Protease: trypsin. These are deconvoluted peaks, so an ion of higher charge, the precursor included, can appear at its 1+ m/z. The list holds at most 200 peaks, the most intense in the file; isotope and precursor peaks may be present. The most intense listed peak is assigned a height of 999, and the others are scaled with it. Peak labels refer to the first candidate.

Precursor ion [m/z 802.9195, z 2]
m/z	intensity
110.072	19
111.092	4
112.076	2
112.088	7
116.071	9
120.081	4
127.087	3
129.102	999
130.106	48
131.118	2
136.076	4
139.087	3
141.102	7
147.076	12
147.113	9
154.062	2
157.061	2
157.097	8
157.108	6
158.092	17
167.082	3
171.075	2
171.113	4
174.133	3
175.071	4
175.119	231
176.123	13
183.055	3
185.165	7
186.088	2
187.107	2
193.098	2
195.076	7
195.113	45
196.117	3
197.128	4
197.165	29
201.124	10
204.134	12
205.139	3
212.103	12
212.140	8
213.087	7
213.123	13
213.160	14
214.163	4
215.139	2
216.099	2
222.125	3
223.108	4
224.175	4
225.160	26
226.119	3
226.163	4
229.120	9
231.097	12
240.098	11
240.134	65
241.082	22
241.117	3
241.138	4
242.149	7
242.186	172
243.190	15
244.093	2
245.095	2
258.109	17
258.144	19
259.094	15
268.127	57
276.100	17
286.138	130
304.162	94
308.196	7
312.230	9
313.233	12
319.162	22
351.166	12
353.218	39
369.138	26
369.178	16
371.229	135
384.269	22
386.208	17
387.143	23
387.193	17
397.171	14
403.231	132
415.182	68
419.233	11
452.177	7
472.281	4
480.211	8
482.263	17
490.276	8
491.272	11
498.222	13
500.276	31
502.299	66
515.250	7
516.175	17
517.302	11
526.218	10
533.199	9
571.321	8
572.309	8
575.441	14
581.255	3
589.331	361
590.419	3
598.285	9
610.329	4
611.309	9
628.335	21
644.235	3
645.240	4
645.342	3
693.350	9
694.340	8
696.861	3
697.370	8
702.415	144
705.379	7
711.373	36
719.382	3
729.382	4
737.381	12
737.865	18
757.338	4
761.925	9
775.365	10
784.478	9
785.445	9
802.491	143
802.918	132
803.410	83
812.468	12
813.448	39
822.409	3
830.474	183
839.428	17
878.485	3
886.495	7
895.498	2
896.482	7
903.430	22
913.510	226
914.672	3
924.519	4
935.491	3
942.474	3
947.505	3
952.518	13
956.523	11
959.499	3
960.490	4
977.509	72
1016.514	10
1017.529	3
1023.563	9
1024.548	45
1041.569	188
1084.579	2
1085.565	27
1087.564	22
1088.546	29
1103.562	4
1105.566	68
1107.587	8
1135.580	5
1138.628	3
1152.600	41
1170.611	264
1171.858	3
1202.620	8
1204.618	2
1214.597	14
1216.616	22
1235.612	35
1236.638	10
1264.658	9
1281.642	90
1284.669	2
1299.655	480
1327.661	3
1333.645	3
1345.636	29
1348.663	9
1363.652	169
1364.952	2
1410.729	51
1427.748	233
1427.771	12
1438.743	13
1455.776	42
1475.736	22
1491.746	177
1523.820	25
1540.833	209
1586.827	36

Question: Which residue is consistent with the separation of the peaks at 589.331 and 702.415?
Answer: The distance between the peaks is 113.084, which fits the residue mass of leucine or isoleucine (L/I), 113.084.

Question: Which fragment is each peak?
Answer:
1299.655 y11-CH4SO
589.331 y5
1170.611 y10-CH4SO
1427.748 y12-CH4SO
175.119 y1
913.510 y8-CH4SO
1041.569 y9-CH4SO
830.474 y7
1491.746 y12
242.186 b2
1363.652 y11
702.415 y6
371.229 b3
403.231 y3
802.918 prec++
304.162 y2
977.509 y8
1105.566 y9
502.299 y4
353.218 b3-H2O
813.448 y7-NH3
711.373 b6-CH4SO
500.276 b4
1088.546 y9-NH3
1345.636 y11-H2O
225.160 b2-NH3
1087.564 y9-H2O
903.430 b7
628.335 b5
737.865 y12-NH3++
158.092 y1-NH3
386.208 y3-NH3
839.428 b7-CH4SO
482.263 b4-H2O
243.190 b2 13C
176.123 y1 13C
812.468 y7-H2O
775.365 b6
1016.514 b8
533.199 EQM[Oxidation]Q internal
611.309 b5-NH3
1202.620 b10
571.321 y5-H2O
572.309 y5-NH3
515.250 KEEQ internal
112.088 imm R-NH3
157.108 y1-H2O
224.175 b2-H2O
226.163 b2-NH3 13C
472.281 a4
960.490 y8-NH3
959.499 y8-H2O

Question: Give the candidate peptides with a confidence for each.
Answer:
  IKEEQM[Oxidation]QISVVER - 99%